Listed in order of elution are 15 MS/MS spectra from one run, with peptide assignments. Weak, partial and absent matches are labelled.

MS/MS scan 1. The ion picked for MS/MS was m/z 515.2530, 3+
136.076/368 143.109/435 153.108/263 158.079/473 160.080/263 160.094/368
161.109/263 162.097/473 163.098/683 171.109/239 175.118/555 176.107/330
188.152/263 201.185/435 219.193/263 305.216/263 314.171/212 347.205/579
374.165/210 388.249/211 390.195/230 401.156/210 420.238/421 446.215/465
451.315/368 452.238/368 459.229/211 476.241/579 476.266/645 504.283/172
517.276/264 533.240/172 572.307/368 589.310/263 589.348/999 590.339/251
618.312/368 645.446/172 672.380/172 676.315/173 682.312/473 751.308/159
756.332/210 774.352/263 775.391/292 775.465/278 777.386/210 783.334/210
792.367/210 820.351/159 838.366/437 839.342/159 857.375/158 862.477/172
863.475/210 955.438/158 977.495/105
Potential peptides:
1. [+304.2054]-M[+15.9949]DDSSVLEATR (99%)
Intensity explained: 24%
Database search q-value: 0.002
Protein match: A-kinase anchor protein 2 C-terminal domain-containing protein (PALM2AKAP2, A0ABI7WIE6)
Protein positions: 1283-1293
Taxon: Felis catus
Assignments: 175.12: y1, 347.21: y3, 476.24: y4, 862.48: y8, 977.50: y9, 682.31: b3, 955.44: b6, 459.23: y4-NH3, 572.31: y5-NH3, 792.37: b5-CH4SO, 838.37: b5-H2O, 314.17: int LEA, 305.22: cleaved tag

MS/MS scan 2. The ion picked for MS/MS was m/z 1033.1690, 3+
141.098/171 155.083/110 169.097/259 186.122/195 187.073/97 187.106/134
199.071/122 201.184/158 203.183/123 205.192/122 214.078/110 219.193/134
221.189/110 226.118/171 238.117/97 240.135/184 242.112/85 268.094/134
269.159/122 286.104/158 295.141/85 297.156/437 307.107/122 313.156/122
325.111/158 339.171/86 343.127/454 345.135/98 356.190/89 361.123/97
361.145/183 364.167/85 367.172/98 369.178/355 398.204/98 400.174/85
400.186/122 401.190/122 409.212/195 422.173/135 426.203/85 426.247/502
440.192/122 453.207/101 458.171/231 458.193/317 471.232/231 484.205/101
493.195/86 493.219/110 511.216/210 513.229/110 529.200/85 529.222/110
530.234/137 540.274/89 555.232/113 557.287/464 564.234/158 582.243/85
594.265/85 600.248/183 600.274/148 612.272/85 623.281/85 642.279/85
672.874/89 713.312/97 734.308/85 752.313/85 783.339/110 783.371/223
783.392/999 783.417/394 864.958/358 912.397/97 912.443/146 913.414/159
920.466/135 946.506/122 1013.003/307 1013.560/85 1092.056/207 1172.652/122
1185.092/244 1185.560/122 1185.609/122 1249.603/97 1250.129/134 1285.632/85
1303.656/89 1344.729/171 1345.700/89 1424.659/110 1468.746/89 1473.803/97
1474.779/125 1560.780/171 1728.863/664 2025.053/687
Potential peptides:
1. [+42.0106]-SSSGPAAEGEGTPAQPASEK[+304.2054]EPEMPGPR (90%)
Intensity explained: 52%
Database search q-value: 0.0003
Protein match: DEK-C domain-containing protein (DEK, A0ABI7Z891)
Protein positions: 2-29
Taxon: Felis catus
Assignments: 426.25: y4, 557.29: y5, 783.39: y7, 912.44: y8, 1344.73: y9, 672.87: y9++, 1560.78: y11, 1728.86: y13, 864.96: y13++, 2025.05: y16, 1013.00: y16++, 1092.06: y18++, 1185.09: y20++, 1249.60: y21++, 458.19: b5, 529.22: b6, 600.27: b7, 409.21: y4-NH3, 920.47: y14-NH3++, 199.07: b2-H2O, 286.10: b3-H2O, 343.13: b4-H2O, 511.22: b6-H2O, 582.24: b7-H2O, 155.08: int GP, 169.10: int PA, 187.07: int EG, 226.12: int QP, 240.14: int PAA, 242.11: int SGP, 297.16: int PAQ, 369.18: int PAAE, 398.20: int TPAQ, 426.20: int PAAEG

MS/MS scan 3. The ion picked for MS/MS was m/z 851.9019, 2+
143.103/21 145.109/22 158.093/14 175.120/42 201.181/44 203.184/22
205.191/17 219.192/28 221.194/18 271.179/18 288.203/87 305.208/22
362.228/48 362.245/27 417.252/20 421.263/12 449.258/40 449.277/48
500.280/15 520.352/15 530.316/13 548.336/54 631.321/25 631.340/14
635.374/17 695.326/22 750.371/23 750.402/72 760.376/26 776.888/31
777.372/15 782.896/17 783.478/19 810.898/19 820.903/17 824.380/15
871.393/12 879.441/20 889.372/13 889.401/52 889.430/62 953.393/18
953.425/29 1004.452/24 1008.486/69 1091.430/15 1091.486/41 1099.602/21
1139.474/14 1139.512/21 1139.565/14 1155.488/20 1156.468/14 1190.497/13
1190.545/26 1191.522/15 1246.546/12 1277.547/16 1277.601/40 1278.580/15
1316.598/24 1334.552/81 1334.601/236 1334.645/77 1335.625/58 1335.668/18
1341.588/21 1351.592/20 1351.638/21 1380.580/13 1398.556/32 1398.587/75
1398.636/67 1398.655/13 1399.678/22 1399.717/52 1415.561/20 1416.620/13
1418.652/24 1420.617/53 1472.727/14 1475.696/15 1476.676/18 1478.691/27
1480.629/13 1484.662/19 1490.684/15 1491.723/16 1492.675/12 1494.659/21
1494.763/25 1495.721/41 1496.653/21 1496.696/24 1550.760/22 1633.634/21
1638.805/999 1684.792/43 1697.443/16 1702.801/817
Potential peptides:
1. [+304.2054]-GSVSDEEMM[+15.9949]ELR (65%)
2. [+304.2054]-GSVSDEEM[+15.9949]MELR (20%)
The site of the modification is ambiguous.
Protein match: Lymphocyte cytosolic protein 1 (LCP1, A0ABI7ZKA3)
Protein positions: 128-139
Taxon: Felis catus
Assignments, assuming the first: 175.12: y1, 288.20: y2, 417.25: y3, 695.33: y5, 824.38: y6, 953.39: y7, 1155.49: y9, 1341.59: y11, 362.23: b1, 449.26: b2, 548.34: b3, 635.37: b4, 750.40: b5, 879.44: b6, 1008.49: b7, 1139.51: b8, 158.09: y1-NH3, 271.18: y2-NH3, 1190.55: y10-CH4SO, 530.32: b3-H2O, 520.35: a3, 1702.80: p

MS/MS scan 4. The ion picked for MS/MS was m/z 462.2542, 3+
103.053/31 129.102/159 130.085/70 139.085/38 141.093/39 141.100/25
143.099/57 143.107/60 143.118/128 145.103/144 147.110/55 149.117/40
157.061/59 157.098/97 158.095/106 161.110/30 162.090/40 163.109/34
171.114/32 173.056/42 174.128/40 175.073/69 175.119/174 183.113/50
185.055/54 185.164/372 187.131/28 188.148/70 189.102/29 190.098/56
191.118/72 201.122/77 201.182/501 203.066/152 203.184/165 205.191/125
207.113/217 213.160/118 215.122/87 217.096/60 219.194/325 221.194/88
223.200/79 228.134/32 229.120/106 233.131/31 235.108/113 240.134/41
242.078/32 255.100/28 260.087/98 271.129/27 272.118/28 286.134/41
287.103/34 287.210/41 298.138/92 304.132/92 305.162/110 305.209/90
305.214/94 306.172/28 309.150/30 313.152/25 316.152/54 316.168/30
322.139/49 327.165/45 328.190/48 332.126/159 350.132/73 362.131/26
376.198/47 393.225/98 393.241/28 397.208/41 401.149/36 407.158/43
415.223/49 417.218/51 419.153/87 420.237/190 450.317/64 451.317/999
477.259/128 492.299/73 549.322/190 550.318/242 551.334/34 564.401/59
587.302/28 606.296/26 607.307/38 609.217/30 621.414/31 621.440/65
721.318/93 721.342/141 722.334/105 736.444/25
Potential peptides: unidentified

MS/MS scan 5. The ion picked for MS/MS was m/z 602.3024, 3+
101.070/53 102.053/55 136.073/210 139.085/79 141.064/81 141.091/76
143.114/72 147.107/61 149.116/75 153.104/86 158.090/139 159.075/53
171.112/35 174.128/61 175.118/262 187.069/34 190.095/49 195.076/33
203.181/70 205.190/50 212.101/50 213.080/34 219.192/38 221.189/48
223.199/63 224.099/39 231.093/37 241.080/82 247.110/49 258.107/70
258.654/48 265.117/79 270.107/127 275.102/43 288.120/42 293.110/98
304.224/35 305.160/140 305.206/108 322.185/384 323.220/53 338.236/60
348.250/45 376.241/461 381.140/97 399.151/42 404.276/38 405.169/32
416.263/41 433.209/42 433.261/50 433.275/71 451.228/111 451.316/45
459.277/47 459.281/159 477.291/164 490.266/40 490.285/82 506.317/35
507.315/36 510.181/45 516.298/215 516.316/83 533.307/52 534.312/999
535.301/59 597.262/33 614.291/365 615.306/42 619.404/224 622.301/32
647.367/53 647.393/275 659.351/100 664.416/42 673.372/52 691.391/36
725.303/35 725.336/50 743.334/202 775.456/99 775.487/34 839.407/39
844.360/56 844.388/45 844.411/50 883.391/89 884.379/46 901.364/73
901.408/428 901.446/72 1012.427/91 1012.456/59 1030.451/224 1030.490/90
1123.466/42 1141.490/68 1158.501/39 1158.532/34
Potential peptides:
1. [+304.2054]-ATGLQEGTEYEFR (99%)
Intensity explained: 59%
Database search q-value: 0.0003
Protein match: Titin (TTN, A0ABI8A553)
Protein positions: 21692-21704
Taxon: Felis catus
Assignments: 175.12: y1, 322.19: y2, 451.23: y3, 614.29: y4, 743.33: y5, 844.39: y6, 901.41: y7, 1030.45: y8, 1158.50: y9, 477.29: b2, 534.31: b3, 647.39: b4, 775.46: b5, 158.09: y1-NH3, 305.16: y2-NH3, 597.26: y4-NH3, 725.34: y5-H2O, 883.39: y7-H2O, 884.38: y7-NH3, 1012.43: y8-H2O, 1141.49: y9-NH3, 459.28: b2-H2O, 516.32: b3-H2O, 348.25: a1, 506.32: a3, 619.40: a4, 141.06: int TG-H2O, 159.08: int TG, 171.11: int GL, 187.07: int EG, 258.11: int QE, 265.12: int EY-CO, 270.11: int EGT-H2O, 275.10: int EY-H2O, 288.12: int EGT, 293.11: int EY, 101.07: Q immonium, 136.07: Y immonium

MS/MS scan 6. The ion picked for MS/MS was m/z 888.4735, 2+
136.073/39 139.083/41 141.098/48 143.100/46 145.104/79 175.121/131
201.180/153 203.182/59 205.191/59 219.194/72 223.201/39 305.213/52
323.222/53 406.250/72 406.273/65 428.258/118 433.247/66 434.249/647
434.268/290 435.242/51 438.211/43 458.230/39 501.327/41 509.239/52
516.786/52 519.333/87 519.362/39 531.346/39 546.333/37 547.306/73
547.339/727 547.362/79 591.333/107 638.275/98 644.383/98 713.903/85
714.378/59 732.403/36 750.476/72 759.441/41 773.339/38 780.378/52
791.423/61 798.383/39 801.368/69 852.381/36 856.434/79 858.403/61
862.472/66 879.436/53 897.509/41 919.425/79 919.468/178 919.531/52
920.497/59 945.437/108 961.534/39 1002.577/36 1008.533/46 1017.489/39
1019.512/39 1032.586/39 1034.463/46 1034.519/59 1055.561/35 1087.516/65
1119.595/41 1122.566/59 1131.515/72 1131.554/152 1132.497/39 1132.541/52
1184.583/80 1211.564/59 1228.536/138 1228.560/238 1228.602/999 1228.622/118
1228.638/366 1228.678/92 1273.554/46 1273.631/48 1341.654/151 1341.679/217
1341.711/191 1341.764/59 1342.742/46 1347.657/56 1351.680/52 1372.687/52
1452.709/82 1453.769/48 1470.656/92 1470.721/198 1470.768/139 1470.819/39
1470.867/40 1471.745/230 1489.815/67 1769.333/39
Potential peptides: none found

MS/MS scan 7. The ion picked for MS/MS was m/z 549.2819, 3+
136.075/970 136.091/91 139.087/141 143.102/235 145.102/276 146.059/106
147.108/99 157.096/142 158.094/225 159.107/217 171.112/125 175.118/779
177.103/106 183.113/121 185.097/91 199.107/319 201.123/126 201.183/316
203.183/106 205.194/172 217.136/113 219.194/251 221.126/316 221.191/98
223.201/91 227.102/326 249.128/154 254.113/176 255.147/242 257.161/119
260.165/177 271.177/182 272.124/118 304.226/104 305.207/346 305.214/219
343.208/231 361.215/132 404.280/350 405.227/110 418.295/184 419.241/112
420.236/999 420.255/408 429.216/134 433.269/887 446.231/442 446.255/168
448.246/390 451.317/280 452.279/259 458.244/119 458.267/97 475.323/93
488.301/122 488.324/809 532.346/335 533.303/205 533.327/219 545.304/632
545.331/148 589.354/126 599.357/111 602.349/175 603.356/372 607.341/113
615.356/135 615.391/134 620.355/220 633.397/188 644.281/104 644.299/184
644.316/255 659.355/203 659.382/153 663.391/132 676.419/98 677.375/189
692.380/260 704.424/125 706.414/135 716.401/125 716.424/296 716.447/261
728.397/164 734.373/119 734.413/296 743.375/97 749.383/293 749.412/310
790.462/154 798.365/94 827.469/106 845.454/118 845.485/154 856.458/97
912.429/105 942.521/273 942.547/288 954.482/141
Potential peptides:
1. [+304.2054]-DISNYGFPSSVR (98%)
Intensity explained: 28%
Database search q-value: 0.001
Protein match: Peptidase metallopeptidase domain-containing protein (MMP8, A0ABI7YIB1)
Protein positions: 367-378
Taxon: Felis catus
Assignments: 175.12: y1, 361.22: y3, 448.25: y4, 545.30: y5, 692.38: y6, 749.38: y7, 420.24: b1, 533.33: b2, 620.36: b3, 954.48: b6, 158.09: y1-NH3, 257.16: y2-NH3, 343.21: y3-H2O, 602.35: b3-H2O, 716.40: b4-H2O, 254.11: int PSS-H2O, 272.12: int PSS, 136.08: Y immonium, 305.21: cleaved tag

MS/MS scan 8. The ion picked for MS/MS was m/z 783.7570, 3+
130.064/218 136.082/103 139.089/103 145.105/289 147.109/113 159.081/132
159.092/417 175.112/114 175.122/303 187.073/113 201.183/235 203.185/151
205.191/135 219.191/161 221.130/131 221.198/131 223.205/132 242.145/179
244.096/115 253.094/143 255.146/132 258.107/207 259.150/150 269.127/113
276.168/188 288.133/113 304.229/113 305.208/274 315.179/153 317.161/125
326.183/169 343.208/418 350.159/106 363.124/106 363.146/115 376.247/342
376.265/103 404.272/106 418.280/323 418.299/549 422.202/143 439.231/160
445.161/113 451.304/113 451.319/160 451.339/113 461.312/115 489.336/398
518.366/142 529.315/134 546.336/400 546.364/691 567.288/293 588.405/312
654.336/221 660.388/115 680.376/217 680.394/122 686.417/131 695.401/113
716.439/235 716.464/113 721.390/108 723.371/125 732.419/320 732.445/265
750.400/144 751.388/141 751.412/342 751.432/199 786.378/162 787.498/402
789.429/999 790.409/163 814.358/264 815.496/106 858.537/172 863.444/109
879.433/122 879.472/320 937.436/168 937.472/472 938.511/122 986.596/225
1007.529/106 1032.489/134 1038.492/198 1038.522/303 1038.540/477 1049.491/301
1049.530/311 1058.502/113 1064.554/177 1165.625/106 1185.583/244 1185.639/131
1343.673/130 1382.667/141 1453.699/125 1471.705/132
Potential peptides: no confident match

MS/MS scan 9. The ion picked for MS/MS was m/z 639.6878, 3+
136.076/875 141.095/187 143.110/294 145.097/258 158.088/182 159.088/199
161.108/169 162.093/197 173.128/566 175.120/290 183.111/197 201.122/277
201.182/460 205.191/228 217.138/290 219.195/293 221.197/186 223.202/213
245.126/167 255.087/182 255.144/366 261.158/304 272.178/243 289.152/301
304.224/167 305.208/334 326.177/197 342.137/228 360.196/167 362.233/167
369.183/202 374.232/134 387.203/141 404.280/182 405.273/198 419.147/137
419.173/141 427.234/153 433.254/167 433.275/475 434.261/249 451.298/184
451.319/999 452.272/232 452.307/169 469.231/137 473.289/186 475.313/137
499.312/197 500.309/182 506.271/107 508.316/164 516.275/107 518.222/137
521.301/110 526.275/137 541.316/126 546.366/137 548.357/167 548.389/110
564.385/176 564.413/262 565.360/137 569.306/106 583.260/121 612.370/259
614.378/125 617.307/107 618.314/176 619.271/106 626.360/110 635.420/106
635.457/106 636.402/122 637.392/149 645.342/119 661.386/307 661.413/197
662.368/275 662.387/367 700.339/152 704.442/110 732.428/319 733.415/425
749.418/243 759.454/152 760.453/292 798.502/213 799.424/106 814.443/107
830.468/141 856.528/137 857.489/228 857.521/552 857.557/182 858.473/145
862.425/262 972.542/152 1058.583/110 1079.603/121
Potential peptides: no reliable match

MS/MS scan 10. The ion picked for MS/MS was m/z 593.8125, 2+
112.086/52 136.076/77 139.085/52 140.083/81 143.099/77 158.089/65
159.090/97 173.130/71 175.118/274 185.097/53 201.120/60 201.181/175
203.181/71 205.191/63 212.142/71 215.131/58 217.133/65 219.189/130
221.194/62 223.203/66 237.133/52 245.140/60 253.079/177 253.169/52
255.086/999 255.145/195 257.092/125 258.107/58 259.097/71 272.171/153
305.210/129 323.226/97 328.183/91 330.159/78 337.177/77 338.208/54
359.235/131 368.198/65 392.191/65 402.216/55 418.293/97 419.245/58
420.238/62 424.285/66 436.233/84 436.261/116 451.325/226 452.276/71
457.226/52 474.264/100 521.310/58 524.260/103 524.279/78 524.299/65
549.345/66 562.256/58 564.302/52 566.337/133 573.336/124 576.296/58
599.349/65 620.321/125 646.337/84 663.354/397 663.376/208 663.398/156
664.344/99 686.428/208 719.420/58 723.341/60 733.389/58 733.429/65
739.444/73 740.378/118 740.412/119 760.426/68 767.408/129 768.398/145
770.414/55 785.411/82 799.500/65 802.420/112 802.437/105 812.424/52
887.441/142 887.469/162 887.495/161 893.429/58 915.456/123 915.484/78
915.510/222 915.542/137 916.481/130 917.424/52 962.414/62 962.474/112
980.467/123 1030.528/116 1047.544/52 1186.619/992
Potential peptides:
1. [+304.2054]-MINDHPR (55%)
Assignments: 175.12: y1, 272.17: y2, 524.26: y4, 436.26: b1, 549.35: b2, 663.38: b3, 915.46: b5, 158.09: y1-NH3, 255.15: y2-NH3, 887.47: a5, 112.09: R-NH3 immonium, 305.21: cleaved tag

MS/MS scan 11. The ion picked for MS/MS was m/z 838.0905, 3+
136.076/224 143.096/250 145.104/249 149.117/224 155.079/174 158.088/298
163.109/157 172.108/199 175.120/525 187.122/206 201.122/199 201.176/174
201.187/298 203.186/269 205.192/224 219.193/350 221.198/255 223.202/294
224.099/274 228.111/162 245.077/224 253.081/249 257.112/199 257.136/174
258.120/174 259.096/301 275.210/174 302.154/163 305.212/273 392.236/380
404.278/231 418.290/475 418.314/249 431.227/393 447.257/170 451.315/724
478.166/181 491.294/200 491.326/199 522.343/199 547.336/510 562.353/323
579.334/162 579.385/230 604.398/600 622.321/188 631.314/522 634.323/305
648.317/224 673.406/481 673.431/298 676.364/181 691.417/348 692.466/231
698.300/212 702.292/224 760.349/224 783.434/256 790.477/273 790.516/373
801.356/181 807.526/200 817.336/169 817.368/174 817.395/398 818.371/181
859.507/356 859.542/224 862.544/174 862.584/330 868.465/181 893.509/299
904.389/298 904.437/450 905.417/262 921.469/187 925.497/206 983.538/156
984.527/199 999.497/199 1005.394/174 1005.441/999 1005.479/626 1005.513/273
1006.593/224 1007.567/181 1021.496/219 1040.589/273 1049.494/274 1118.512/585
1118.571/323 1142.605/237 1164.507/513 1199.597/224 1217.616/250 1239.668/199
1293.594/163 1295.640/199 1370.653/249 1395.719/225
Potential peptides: unassigned

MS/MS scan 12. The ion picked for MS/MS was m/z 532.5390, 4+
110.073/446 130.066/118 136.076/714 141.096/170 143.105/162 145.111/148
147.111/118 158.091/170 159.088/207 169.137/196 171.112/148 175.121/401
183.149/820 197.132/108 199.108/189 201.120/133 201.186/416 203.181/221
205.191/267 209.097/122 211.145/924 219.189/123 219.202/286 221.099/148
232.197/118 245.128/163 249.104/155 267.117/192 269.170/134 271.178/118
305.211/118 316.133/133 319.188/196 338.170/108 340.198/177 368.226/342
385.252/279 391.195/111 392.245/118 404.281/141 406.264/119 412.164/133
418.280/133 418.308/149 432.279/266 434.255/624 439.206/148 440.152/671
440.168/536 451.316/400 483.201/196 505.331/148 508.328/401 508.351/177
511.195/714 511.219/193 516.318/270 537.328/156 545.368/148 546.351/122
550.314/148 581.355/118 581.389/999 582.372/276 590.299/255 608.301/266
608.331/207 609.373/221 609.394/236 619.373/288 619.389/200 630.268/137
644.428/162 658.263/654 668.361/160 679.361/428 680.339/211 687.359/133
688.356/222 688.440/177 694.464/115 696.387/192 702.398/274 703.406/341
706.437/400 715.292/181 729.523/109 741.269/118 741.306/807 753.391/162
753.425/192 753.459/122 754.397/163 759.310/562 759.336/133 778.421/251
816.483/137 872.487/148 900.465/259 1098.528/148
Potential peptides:
1. [+42.0106]-MEHAFTPLEPLLPTGK[+304.2054] (90%)
Intensity explained: 16%
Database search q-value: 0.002
Protein match: Thiamine diphosphokinase (TPK1, A0ABI7Y0C8)
Protein positions: 1-16
Taxon: Felis catus
Assignments: 451.32: y1, 706.44: y4, 511.20: b4, 658.26: b5, 759.31: b6, 741.31: b6-H2O, 412.16: a3, 483.20: a4, 630.27: a5, 305.21: cleaved tag

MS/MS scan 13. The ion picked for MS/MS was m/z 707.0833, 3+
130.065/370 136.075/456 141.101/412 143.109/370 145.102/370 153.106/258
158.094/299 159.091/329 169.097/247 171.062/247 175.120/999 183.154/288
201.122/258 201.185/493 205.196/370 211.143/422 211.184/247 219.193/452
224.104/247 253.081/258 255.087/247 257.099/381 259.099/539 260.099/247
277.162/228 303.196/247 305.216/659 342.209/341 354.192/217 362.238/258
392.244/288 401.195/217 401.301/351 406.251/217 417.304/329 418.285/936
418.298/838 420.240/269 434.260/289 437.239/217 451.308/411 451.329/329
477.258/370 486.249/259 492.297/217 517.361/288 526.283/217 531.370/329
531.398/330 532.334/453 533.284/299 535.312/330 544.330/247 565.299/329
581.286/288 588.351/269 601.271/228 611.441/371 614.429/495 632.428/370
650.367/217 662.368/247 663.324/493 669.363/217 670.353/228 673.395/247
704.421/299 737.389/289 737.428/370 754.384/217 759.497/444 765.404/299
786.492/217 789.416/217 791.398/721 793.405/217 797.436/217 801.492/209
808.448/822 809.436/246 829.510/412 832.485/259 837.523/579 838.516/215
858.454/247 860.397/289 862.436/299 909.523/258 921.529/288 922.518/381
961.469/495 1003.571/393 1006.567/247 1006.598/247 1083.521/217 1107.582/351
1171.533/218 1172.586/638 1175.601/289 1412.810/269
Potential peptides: not identified

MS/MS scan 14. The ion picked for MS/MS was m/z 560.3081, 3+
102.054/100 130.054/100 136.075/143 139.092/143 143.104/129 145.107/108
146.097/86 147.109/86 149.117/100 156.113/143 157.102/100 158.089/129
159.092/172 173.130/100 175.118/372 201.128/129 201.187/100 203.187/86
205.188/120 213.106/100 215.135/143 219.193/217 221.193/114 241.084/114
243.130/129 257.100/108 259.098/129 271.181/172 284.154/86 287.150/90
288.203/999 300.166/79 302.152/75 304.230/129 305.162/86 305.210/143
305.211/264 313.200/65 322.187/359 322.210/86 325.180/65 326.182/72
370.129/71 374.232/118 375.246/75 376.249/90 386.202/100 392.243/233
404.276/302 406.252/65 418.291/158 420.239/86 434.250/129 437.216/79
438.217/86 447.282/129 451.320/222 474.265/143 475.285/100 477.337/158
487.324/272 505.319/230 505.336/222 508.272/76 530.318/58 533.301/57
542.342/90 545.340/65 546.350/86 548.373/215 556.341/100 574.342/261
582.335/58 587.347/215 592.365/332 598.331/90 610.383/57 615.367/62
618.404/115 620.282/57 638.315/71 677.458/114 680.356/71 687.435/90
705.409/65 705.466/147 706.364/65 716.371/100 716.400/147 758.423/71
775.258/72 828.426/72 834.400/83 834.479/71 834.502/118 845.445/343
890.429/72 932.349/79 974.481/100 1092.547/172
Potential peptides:
1. [+304.2054]-VTSLEEELADLR (99%)
Intensity explained: 36%
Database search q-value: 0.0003
Protein match: peptidylprolyl isomerase (FKBP15, A0ABI7XIA3)
Protein positions: 838-849
Taxon: Felis catus
Assignments: 175.12: y1, 288.20: y2, 474.27: y4, 587.35: y5, 716.40: y6, 845.45: y7, 974.48: y8, 638.32: y11++, 404.28: b1, 505.34: b2, 592.37: b3, 834.48: b5, 271.18: y2-NH3, 386.20: y3-NH3, 828.43: y7-NH3, 487.32: b2-H2O, 574.34: b3-H2O, 687.44: b4-H2O, 477.34: a2, 102.05: E immonium, 305.21: cleaved tag

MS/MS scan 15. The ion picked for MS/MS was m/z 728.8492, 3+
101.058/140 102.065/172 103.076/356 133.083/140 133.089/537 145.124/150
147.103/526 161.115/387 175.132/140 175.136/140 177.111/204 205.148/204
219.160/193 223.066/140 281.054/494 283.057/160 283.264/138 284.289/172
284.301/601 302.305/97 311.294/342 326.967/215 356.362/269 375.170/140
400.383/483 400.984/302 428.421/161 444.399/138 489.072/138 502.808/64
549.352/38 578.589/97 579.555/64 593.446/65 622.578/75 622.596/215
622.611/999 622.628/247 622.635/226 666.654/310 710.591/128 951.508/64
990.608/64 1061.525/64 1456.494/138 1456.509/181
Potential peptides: none found

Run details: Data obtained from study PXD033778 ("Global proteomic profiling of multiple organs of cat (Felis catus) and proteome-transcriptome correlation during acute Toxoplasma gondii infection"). Organism(s): Felis catus. The sample: time: 7 days post-infection. Enzyme: trypsin. Spectrometer: TripleTOF 5600.